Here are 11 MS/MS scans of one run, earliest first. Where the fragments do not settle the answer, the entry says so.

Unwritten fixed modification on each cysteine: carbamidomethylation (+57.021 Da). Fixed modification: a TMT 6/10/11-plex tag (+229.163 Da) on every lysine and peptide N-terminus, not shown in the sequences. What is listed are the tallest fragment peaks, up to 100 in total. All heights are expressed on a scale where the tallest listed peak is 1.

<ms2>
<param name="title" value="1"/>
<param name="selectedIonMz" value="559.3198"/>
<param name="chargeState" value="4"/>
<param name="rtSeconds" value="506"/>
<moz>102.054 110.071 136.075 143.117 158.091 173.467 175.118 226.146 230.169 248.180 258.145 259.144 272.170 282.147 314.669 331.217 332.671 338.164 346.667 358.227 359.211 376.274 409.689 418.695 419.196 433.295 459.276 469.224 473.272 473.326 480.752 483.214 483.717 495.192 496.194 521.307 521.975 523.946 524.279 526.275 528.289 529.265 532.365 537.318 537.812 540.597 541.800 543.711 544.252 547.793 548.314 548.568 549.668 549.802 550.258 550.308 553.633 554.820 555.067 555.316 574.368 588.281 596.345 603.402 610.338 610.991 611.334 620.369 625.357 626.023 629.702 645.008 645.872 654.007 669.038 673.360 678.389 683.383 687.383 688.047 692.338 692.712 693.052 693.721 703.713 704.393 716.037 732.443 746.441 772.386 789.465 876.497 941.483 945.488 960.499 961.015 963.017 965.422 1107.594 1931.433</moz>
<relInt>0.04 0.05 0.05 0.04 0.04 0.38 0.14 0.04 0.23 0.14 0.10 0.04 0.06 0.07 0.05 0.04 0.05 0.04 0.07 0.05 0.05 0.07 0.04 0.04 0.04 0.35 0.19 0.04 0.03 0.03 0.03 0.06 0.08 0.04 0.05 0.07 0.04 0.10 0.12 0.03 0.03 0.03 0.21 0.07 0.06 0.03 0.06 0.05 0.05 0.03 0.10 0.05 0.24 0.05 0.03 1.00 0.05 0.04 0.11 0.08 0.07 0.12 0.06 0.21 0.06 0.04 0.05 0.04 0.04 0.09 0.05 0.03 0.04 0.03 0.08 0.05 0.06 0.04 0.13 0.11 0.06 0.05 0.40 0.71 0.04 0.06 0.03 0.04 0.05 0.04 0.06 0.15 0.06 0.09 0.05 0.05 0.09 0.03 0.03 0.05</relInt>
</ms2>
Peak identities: none
Likeliest peptide: unidentified

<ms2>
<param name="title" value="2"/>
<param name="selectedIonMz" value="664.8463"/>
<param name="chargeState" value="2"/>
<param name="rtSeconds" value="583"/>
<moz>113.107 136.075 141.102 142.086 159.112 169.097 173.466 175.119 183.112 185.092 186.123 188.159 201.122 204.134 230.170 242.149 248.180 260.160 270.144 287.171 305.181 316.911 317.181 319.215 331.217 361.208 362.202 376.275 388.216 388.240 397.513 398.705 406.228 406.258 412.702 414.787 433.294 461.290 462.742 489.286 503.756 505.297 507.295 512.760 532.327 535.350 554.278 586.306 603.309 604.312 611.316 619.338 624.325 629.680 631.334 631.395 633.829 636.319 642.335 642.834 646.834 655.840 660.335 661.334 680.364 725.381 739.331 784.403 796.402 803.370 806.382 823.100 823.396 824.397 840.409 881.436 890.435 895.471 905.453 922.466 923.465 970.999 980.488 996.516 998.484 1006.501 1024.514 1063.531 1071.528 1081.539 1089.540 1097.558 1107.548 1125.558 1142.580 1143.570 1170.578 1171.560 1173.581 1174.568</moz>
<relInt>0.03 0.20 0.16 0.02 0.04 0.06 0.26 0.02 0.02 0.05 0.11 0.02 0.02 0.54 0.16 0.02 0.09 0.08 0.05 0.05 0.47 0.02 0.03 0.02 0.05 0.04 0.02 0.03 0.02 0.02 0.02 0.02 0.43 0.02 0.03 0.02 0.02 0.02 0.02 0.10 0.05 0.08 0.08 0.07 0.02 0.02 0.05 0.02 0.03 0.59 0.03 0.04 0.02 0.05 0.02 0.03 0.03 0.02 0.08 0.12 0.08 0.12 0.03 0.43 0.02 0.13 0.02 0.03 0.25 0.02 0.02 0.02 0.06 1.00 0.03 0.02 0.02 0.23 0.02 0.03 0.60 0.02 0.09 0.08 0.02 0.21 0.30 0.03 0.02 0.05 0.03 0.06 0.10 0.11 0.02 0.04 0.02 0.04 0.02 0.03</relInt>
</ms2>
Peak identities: none
Likeliest peptide: no peptide assigned

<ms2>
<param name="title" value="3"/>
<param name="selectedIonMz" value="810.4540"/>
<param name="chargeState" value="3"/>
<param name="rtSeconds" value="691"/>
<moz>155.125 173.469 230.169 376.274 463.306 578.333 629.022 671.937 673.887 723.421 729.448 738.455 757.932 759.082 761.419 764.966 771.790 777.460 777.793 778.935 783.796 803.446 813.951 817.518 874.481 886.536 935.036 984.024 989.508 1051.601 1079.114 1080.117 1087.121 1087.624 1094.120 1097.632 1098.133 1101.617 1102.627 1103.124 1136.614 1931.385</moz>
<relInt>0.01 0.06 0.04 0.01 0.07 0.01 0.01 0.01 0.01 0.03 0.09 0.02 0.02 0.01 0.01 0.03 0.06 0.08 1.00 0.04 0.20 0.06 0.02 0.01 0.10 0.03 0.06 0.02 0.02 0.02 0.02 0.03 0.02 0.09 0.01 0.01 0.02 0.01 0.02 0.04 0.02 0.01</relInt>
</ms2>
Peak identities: none
Likeliest peptide: unknown

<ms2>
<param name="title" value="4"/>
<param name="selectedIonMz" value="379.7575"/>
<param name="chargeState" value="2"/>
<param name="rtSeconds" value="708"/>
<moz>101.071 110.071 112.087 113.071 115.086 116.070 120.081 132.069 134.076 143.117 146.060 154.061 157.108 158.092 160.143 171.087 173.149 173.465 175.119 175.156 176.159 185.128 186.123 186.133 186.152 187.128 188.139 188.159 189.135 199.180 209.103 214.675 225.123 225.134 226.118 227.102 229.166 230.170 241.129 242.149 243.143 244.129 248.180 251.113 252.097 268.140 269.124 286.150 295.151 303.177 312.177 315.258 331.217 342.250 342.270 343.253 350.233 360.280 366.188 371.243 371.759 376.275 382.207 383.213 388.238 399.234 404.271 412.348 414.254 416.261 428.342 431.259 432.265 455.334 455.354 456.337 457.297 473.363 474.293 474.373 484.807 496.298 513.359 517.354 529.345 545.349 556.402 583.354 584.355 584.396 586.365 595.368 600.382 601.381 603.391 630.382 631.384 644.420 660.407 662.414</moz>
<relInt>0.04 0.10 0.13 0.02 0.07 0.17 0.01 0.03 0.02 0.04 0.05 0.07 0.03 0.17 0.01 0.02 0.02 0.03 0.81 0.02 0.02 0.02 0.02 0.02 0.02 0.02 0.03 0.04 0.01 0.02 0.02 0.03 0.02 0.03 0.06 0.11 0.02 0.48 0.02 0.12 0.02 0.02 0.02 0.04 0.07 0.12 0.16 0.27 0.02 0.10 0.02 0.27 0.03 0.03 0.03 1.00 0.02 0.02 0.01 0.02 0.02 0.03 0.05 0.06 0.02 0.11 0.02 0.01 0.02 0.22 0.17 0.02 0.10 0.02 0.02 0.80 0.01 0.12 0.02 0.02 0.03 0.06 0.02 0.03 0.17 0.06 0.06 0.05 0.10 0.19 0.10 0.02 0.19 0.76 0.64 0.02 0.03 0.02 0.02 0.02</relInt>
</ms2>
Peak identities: none
Likeliest peptide: unassigned

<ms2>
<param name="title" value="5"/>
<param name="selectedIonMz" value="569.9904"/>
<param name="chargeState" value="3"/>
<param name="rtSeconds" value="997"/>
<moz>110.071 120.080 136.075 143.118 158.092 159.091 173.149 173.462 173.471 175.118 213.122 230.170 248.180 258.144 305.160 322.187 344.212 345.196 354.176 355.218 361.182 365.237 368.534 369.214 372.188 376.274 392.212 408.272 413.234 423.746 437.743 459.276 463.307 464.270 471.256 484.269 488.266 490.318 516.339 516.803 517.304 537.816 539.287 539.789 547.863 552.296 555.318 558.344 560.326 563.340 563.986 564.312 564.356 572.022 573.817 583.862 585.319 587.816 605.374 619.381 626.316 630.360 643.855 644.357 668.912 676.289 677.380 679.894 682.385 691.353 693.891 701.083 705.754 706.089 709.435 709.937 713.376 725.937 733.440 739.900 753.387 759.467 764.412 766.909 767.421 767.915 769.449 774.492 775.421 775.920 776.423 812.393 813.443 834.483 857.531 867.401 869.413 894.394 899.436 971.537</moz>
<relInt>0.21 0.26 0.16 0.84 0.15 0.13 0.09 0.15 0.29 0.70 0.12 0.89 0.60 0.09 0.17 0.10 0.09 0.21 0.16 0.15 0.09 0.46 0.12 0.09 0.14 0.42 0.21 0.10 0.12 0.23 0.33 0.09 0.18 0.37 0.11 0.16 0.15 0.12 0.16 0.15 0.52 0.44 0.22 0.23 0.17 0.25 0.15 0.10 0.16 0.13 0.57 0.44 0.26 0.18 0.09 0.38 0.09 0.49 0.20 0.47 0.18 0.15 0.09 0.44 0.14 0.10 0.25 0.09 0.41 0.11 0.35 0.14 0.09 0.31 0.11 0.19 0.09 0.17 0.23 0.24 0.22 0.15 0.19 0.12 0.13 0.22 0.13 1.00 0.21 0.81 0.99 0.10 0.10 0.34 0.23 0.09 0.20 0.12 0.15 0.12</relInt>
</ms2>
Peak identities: none
Likeliest peptide: unknown

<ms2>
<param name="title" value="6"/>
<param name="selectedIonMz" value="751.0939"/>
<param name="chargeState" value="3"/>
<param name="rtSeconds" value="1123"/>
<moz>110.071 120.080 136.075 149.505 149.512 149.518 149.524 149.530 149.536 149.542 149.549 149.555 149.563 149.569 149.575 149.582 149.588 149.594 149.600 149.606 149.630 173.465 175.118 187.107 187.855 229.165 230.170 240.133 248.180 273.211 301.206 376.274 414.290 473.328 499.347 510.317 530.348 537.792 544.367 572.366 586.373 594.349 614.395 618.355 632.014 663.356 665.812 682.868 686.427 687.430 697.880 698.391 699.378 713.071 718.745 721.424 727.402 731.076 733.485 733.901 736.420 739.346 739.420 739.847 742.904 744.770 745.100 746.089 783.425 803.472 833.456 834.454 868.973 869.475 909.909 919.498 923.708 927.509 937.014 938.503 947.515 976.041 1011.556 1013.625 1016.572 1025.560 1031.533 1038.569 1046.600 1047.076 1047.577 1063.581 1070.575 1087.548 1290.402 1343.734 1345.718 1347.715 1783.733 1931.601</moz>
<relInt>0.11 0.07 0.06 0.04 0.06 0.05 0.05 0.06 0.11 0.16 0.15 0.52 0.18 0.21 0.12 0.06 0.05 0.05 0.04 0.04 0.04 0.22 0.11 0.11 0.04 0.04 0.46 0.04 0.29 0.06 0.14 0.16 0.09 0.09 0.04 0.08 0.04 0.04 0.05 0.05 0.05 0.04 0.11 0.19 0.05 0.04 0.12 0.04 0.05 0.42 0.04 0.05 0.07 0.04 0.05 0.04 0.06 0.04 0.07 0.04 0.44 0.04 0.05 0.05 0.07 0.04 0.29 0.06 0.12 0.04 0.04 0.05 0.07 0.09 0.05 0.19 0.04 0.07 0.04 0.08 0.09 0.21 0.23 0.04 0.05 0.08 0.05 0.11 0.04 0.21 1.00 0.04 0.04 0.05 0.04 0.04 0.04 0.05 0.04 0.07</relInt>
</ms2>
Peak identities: none
Likeliest peptide: not identified

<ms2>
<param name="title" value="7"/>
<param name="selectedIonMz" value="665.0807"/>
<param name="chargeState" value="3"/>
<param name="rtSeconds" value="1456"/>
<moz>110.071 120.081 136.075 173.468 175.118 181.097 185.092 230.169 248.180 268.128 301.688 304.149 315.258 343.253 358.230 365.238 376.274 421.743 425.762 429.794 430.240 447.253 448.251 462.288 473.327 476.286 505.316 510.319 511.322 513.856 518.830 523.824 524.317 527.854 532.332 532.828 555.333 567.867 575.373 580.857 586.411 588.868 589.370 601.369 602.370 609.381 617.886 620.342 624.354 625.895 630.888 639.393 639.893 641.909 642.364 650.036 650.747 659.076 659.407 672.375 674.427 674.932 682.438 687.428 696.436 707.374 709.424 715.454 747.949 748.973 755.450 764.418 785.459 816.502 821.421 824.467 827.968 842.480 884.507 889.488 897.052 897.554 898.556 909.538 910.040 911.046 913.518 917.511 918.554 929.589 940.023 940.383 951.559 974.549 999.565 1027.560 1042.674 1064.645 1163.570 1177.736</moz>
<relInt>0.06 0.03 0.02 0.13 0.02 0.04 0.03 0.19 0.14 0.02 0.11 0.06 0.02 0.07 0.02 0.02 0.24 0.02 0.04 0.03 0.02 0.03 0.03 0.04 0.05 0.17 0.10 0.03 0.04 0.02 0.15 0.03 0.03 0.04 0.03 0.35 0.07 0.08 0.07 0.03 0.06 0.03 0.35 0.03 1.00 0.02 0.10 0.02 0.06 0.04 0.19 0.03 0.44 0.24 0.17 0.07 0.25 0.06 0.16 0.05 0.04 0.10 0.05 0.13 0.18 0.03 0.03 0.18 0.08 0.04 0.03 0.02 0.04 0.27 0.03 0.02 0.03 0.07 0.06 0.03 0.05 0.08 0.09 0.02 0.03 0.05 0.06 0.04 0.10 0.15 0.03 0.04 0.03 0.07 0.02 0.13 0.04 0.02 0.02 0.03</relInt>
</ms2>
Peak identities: none
Likeliest peptide: none found

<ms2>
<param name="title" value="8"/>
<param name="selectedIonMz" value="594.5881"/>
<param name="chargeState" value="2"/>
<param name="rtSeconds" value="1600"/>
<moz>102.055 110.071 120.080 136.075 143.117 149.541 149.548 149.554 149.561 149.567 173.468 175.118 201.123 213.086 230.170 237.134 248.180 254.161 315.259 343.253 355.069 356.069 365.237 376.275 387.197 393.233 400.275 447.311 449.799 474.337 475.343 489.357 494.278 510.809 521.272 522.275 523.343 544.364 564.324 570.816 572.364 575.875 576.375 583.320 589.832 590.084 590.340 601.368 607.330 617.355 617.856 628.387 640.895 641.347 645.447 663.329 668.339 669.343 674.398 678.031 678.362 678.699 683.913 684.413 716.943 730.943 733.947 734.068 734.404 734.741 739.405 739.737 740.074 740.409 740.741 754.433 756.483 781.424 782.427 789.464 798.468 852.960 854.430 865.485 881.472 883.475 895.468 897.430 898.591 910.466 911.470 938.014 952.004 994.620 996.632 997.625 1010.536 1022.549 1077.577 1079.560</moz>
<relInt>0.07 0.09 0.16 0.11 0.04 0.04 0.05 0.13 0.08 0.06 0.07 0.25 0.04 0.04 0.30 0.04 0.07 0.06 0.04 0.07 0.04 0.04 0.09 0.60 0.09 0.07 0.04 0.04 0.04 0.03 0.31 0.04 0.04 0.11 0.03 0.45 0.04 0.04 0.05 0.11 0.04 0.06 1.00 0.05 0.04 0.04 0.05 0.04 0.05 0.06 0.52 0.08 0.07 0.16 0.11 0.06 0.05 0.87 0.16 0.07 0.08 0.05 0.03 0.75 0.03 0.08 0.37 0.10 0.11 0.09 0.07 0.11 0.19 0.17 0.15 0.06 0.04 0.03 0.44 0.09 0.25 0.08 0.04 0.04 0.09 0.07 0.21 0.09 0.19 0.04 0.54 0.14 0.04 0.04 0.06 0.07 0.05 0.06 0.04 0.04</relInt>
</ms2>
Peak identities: none
Likeliest peptide: no peptide assigned

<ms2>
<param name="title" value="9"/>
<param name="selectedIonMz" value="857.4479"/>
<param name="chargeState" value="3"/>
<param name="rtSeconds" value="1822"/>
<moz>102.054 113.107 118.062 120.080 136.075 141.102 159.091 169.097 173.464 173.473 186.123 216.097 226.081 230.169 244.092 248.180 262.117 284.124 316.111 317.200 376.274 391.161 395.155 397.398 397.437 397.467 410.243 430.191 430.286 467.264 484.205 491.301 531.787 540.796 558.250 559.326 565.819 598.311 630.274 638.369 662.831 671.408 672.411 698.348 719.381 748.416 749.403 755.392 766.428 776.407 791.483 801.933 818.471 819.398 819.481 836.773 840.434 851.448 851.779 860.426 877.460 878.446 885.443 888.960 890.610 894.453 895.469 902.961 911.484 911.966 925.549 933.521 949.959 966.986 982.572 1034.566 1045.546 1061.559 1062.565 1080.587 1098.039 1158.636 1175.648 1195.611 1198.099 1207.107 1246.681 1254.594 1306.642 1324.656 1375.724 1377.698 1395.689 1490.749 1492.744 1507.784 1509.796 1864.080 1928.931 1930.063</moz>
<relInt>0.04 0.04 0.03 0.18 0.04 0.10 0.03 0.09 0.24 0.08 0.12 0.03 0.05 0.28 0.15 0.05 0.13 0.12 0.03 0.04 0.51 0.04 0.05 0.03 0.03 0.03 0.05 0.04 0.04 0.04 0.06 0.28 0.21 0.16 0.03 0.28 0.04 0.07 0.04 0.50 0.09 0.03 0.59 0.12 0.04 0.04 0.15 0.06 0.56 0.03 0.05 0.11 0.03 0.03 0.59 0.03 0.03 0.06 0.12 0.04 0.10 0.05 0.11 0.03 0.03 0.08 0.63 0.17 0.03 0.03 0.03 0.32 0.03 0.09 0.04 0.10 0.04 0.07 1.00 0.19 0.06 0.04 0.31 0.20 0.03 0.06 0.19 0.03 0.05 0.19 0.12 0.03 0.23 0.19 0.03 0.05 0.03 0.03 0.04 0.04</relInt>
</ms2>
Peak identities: none
Likeliest peptide: unassigned

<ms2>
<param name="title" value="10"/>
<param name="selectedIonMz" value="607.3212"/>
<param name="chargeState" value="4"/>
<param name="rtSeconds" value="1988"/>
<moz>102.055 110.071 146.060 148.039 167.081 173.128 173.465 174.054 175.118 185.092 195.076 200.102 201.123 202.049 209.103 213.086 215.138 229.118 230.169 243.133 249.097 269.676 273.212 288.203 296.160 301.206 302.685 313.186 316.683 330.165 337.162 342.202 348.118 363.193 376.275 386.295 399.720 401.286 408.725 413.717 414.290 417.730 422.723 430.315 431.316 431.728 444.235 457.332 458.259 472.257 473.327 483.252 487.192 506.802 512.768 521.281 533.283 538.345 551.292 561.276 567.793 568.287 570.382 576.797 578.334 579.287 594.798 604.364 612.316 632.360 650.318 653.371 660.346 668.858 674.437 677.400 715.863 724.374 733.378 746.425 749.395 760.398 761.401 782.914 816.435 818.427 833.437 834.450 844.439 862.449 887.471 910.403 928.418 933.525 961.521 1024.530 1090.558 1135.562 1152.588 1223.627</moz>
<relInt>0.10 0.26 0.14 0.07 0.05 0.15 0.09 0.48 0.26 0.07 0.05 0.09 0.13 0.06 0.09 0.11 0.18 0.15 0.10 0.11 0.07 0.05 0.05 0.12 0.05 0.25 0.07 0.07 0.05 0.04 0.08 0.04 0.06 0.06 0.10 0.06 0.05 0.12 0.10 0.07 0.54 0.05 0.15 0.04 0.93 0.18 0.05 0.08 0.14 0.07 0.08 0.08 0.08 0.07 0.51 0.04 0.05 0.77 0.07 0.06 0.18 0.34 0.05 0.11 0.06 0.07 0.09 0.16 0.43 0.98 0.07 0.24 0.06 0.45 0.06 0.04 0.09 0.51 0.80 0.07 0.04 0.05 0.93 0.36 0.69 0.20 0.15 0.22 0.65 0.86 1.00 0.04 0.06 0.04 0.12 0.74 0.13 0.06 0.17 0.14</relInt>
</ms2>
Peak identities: none
Likeliest peptide: unknown

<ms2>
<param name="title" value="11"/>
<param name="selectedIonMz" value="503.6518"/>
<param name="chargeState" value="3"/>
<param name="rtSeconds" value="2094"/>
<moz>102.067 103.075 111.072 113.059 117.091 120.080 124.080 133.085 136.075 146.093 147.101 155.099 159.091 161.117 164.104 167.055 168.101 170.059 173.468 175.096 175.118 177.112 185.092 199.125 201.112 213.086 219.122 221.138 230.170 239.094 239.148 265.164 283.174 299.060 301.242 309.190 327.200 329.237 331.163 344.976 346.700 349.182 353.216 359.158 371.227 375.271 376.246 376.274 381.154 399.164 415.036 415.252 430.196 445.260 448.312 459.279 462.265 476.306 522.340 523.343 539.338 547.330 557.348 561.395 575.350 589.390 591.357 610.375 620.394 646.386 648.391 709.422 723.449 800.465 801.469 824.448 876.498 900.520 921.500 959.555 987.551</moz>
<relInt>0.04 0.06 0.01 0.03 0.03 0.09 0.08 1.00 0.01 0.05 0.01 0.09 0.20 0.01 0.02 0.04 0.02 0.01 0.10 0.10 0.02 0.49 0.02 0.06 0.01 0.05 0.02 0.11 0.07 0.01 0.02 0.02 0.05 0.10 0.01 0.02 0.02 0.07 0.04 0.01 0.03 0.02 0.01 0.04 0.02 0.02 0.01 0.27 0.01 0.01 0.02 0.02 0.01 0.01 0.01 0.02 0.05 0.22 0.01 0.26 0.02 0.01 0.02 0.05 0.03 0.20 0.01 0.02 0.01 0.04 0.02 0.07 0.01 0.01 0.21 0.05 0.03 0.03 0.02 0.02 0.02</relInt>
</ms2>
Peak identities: none
Likeliest peptide: no confident match
Some peaks fit a peptide that may have been co-isolated: VFIPDWFK (3+), giving y1 376.27, b2 476.31, y2 523.34, b3 589.39, y3 709.42, b5 801.47, y4 824.45, y5 921.50, b6 987.55

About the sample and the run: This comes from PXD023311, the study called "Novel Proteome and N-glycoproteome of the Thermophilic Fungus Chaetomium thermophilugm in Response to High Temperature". Derived from Thermochaetoides thermophila. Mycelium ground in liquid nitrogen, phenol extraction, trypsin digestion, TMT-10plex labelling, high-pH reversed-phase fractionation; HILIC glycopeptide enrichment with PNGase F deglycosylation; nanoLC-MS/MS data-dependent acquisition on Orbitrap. Sample details: strain: CGMCC 3.17990; material: mycelium; medium: CCM medium; time: 3 days growth; temperature: 30, 50 and 55 °C mixed in one TMT set; fraction: 7. The sample was digested using trypsin. The instrument was Q Exactive Plus, and the fragmentation method was HCD.